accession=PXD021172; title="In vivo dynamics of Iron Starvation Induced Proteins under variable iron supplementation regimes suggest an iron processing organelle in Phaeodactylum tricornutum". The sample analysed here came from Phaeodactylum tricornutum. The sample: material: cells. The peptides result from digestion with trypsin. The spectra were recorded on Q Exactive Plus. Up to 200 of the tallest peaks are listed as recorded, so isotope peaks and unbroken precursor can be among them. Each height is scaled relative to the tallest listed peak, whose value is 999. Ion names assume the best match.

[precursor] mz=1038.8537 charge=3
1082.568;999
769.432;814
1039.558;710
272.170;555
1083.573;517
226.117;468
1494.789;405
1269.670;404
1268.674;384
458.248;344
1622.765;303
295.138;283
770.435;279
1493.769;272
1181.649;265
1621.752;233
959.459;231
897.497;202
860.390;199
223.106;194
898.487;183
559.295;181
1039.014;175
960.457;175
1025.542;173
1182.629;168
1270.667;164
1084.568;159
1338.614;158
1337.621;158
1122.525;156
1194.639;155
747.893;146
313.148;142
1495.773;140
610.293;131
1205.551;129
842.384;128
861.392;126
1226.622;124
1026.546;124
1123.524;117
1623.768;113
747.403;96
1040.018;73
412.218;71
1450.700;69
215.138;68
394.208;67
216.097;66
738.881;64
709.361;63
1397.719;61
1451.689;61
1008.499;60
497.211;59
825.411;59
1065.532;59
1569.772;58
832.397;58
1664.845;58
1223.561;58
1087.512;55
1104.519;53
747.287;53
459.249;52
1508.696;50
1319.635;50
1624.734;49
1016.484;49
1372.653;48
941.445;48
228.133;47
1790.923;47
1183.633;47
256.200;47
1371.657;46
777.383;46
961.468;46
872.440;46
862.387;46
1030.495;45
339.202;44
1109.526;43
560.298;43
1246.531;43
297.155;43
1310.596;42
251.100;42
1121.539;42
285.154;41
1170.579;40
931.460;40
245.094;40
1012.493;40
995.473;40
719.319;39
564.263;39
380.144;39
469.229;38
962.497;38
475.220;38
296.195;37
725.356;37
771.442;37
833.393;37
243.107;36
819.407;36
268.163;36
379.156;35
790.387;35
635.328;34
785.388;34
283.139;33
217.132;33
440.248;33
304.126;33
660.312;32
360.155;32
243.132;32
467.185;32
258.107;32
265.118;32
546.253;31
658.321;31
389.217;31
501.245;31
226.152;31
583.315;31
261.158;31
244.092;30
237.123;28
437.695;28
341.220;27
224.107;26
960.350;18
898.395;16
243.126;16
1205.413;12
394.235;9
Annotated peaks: y2 at 272.17, y3 at 458.25, y4 at 559.30, y6 at 769.43, y7 at 897.50, y8 at 1025.54, y9 at 1082.57, y10 at 1181.65, y11 at 1268.67, y13 at 1493.77, y13++ at 747.40, y15 at 1664.85, b2 at 251.10, b7 at 860.39, b8 at 959.46, b9 at 1122.53, b10 at 1223.56, b11 at 1337.62, b12 at 1450.70, b14 at 1621.75, b20++ at 1109.53, y7-H2O++ at 440.25, y9-NH3 at 1065.53, y13-NH3++ at 738.88, b7-H2O at 842.38, b8-H2O at 941.45, b9-H2O at 1104.52, b10-H2O at 1205.55, b11-H2O++ at 660.31, a2 at 223.11, a7 at 832.40, a8 at 931.46, internal-LT at 215.14, internal-TN at 216.10, internal-PQ at 226.12, internal-NI at 228.13, internal-YT-CO at 237.12, internal-YT at 265.12, internal-NIG at 285.15, internal-PQS-H2O at 295.14, internal-PQS at 313.15, internal-QPL at 339.20, internal-PFD at 360.16, internal-PQSV at 412.22, internal-PFDH at 497.21, internal-PFDHI at 610.29, internal-PFDHIV at 709.36, y3 iso1 at 459.25, y4 iso1 at 560.30, y6 iso1 at 770.44, y6 iso2 at 771.44, a7 iso1 at 833.39, b7 iso1 at 861.39, b8 iso1 at 960.46, b8 iso2 at 961.47, y8 iso1 at 1026.55, y9 iso1 at 1083.57, y9 iso2 at 1084.57, b9 iso1 at 1123.52, y11 iso1 at 1269.67, y11 iso2 at 1270.67, b11 iso1 at 1338.61, b14 iso1 at 1622.77, b14 iso2 at 1623.77
Call: SYPFDHIVYTNIGNPQSVGQQPLTWPR 99%
Chemical formula: C143H208N38O41; Share of listed intensity explained: 69%; Bonds covered: 17 of 26; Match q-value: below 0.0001; Protein match: Aminotransferase class I/classII large domain-containing protein (PHATRDRAFT_34010, B7FUH0); Residues: 32-58; Protein's organism: Phaeodactylum tricornutum; Measured neutral mass: 3113.539 Da